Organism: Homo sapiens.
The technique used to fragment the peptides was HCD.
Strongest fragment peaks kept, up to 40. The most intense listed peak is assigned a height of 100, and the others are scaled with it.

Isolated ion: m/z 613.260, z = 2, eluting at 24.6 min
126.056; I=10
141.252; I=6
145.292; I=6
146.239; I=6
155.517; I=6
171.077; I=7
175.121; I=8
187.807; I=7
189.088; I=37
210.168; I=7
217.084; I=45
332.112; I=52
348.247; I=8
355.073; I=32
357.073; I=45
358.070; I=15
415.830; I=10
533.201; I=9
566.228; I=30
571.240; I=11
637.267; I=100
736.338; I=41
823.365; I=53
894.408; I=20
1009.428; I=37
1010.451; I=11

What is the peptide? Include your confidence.
SEDASVADM(ox)ER - 99%

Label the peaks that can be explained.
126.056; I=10 [none]
141.252; I=6 [none]
145.292; I=6 [none]
146.239; I=6 [none]
155.517; I=6 [none]
171.077; I=7 [none]
175.121; I=8 [y1]
187.807; I=7 [none]
189.088; I=37 [a2]
210.168; I=7 [none]
217.084; I=45 [b2]
332.112; I=52 [b3]
348.247; I=8 [none]
355.073; I=32 [none]
357.073; I=45 [none]
358.070; I=15 [none]
415.830; I=10 [none]
533.201; I=9 [none]
566.228; I=30 [y4]
571.240; I=11 [b6-H2O]
637.267; I=100 [y5]
736.338; I=41 [y6]
823.365; I=53 [y7]
894.408; I=20 [y8]
1009.428; I=37 [y9]
1010.451; I=11 [none]

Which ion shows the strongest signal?
Assignment for m/z 637.267: y5, i.e. the last 5 residues (ADMER), charge 1+.

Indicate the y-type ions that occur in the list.
y1, y4, y5, y6, y7, y8 and y9.

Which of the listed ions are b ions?
b2 and b3.

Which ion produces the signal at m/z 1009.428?
The ion y9 gives the peak at m/z 1009.428; it corresponds to the last 9 residues (DASVADMER), charge 1+.